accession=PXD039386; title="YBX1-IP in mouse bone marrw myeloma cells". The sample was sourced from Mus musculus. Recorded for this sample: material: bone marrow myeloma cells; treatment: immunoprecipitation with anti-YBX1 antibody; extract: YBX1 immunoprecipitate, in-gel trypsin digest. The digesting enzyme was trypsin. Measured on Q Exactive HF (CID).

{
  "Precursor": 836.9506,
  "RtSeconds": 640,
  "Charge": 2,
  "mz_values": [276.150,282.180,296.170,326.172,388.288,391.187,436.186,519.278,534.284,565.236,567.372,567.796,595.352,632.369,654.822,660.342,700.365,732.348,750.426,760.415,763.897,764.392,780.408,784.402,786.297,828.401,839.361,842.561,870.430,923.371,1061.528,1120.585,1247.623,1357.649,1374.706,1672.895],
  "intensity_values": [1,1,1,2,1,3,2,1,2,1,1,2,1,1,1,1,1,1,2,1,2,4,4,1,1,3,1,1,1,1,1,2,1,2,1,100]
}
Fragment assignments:
- y2, 276.150
- y3, 391.187
- y4, 519.278
- y5, 632.369
- y6, 760.415
- y13, 1374.706
- y14++, 780.408
- b14++, 763.897
- y13-NH3, 1357.649
- b2-NH3, 282.180
- b6-H2O, 595.352
- p, 1672.895
- b14++ iso1, 764.392
Proposed sequence: LK(cam)GGSLGENQIKDEK (speculative)